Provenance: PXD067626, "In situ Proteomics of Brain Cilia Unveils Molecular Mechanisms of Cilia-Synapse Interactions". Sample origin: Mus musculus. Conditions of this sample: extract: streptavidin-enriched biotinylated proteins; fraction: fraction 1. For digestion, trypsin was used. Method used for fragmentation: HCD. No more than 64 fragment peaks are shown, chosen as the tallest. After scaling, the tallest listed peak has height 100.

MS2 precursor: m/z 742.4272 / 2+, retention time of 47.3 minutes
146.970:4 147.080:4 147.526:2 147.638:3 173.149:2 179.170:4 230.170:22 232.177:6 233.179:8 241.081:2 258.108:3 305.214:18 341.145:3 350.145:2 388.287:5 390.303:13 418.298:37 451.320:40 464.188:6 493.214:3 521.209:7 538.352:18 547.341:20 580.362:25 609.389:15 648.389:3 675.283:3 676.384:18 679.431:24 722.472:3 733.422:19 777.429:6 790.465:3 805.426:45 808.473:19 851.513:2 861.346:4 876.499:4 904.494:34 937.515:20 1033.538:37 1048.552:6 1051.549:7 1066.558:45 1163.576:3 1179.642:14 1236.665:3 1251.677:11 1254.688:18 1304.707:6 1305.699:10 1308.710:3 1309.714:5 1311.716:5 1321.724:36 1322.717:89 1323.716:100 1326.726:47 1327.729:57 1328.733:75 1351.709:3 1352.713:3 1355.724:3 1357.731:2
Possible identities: {"(+304.21)-IEEEVEK(+304.21)": "fairly high"}
Elemental formula: C53[13C]14H112N10[15N]4O22
Calculated monoisotopic mass: 1482.8427 Da
Error: -1.9 ppm
Intensity explained: 41%
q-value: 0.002
Measured neutral mass: 1482.840 Da
Order taken from the database: none
Matched peaks: 305.21 tag ion | 390.30 a1 | 418.30 b1 | 451.32 y1 | 547.34 b2 | 580.36 y2 | 648.39 a3 | 676.38 b3 | 679.43 y3 | 733.42 parent-H2O^2 | 777.43 a4 | 790.47 y4-H2O | 805.43 b4 | 808.47 y4 | 876.50 a5 | 904.49 b5 | 937.52 y5 | 1033.54 b6 | 1048.55 y6-H2O | 1066.56 y6